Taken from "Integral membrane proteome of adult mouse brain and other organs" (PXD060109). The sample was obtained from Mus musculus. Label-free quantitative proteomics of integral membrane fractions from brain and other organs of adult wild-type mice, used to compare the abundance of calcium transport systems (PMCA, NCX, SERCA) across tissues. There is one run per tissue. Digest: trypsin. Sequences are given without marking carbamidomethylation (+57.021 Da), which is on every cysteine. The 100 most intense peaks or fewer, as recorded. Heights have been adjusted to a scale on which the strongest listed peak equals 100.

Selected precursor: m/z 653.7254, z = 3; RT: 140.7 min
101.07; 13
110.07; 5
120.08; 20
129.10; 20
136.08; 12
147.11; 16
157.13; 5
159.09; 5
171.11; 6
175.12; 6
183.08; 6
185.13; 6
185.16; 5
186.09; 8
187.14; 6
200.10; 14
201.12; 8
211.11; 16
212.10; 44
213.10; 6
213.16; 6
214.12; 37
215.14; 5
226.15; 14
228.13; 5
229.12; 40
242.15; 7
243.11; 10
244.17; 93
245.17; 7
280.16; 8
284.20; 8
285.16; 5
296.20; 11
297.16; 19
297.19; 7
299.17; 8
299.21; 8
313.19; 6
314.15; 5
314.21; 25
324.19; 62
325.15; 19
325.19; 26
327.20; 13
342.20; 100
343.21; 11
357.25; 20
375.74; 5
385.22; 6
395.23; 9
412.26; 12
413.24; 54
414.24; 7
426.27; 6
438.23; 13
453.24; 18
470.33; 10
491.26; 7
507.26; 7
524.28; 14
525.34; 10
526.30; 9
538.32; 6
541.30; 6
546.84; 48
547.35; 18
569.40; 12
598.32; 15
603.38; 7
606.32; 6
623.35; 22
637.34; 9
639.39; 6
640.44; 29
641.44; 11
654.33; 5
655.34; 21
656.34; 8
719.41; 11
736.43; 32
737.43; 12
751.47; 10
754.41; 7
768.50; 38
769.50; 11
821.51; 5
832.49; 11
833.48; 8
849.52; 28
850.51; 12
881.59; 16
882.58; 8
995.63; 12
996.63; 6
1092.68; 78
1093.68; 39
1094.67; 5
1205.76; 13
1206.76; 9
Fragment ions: 147.11 y1; 244.17 y2; 357.25 y3; 470.33 y4; 569.40 y5; 640.44 y6; 768.50 y7; 995.63 y9; 1092.68 y10; 546.84 y10^2; 1205.76 y11; 603.38 y11^2; 229.12 b2; 342.20 b3; 413.24 b4; 541.30 b5; 598.32 b6; 655.34 b7; 754.41 b8; 129.10 y1-H2O; 226.15 y2-H2O; 751.47 y7-NH3; 538.32 y10-NH3^2; 211.11 b2-H2O; 324.19 b3-H2O; 395.23 b4-H2O; 637.34 b7-H2O; 201.12 a2; 314.21 a3; 157.13 IA-CO internal; 171.11 AV internal; 185.13 IA internal; 185.16 VL-CO internal; 186.09 QG internal; 187.14 TI-CO internal; 200.10 AQ internal; 212.10 PN internal; 213.16 VL internal; 214.12 GGV internal; 215.14 TI internal; 228.13 NI internal; 242.15 IQ internal; 243.11 QGG internal; 284.20 AVL internal; 299.17 QAV internal; 313.19 IAQ internal; 314.15 AQGG internal; 325.19 LPN internal; 327.20 GGVL internal; 412.26 IQAV internal; 453.24 PNIQ internal; 524.28 PNIQA internal; 623.35 PNIQAV internal; 101.07 immonium Q; 213.10 PN internal isotope; 245.17 y2 isotope; 343.21 b3 isotope; 414.24 b4 isotope; 547.35 y10^2 isotope; 641.44 y6 isotope; 656.34 b7 isotope; 769.50 y7 isotope; 996.63 y9 isotope; 1093.68 y10 isotope; 1094.67 y10 2nd isotope; 1206.76 y11 isotope
Best match: (fo)-VTIAQGGVLPNIQAVLLPK
Probability correct: 0.85
Precursor error: -1.1 ppm; Matched intensity: 78%; Order taken from the database: V1-T2, N11-I12